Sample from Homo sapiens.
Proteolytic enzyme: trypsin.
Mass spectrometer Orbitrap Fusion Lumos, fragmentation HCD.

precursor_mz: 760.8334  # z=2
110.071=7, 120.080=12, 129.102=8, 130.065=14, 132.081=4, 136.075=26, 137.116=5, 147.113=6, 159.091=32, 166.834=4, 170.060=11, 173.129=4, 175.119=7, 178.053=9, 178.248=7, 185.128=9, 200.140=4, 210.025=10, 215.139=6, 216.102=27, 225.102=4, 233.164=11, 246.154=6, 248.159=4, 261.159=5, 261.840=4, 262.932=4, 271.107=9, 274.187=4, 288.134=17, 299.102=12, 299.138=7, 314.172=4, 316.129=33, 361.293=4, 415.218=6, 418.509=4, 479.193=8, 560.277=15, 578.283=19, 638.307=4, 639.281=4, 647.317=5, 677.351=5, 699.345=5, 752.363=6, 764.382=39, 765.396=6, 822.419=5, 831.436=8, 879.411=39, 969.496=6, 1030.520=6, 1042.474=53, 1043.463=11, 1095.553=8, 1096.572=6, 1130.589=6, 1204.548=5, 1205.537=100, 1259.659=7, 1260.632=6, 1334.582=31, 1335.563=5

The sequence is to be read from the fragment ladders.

For the precursor at m/z 760.8334 in charge state 2+, the neutral mass is 1519.652 Da.

Reading the y ions from the C-terminus, with water plus a proton (19.018) as the start:
y1 185.128: +166.110 = R(+10.01)
y2 314.172: +129.044 = E
y3 415.218: +101.046 = T
y4 578.283: +163.065 = Y
y5 677.351: +99.068 = V
y6 764.382: +87.031 = S
y7 879.411: +115.029 = D
y8 1042.474: +163.063 = Y
y9 1205.537: +163.063 = Y
y10 1334.582: +129.045 = E
Gap from the last y ion to MH+: 186.08 = W

Series: b; read from: N-terminus; start: a proton (1.007):
b2 316.129: +315.122 = a gap (could be E + W, in either order)
b3 479.193: +163.064 = Y

Record: peptide WEYYDSVYTER(+10), matched; mass 1519.649 Da, calculated.

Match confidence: very high, 99%
Explained peaks: 136.08 is Imm-Y | 159.09 is Imm-W | 185.13 is y1 | 288.13 is a2 | 314.17 is y2 | 316.13 is b2 | 415.22 is y3 | 479.19 is b3 | 560.28 is y4-H2O | 578.28 is y4 | 677.35 is y5 | 764.38 is y6 | 879.41 is y7 | 1042.47 is y8 | 1205.54 is y9 | 1334.58 is y10